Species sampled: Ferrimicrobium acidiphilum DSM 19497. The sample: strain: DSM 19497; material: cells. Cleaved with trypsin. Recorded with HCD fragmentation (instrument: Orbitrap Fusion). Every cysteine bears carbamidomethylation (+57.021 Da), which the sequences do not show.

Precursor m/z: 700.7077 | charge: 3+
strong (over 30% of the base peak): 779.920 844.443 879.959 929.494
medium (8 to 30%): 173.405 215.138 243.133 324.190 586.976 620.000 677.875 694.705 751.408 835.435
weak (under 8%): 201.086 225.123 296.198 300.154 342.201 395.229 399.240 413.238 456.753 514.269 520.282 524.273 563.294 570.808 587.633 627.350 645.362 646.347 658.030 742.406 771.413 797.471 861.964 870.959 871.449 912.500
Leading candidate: ELVAEGFTLIDDKPRPGSR
Confidence: very strong, 99%
Mods: none
Elemental formula: C92H150N26O30
Calculated monoisotopic mass: 2099.1011 Da
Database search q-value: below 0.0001
Protein match: VOC domain-containing protein (FEAC_16490, A0A0D8FUD0)
Precursor neutral mass: 2099.101 Da
Stretches of unproven order: E1-L2, K13-R19
Peak assignments:
201.086,AE internal
215.138,a2
225.123,b2-H2O
243.133,b2
300.154,VAE internal
324.190,b3-H2O
342.201,b3
395.229,b4-H2O
399.240,y7^2
413.238,b4
456.753,y8^2
514.269,y9^2
524.273,b5-H2O
570.808,y10^2
586.976,y16^3
620.000,y17^3
627.350,y11^2
677.875,y12^2
694.705,parent-H2O^3
742.406,y13-H2O^2
751.408,y13^2
779.920,y14^2
797.471,y7
835.435,y15-H2O^2
844.443,y15^2
870.959,y16-H2O^2
871.449,y16-NH3^2
879.959,y16^2
912.500,y8
929.494,y17^2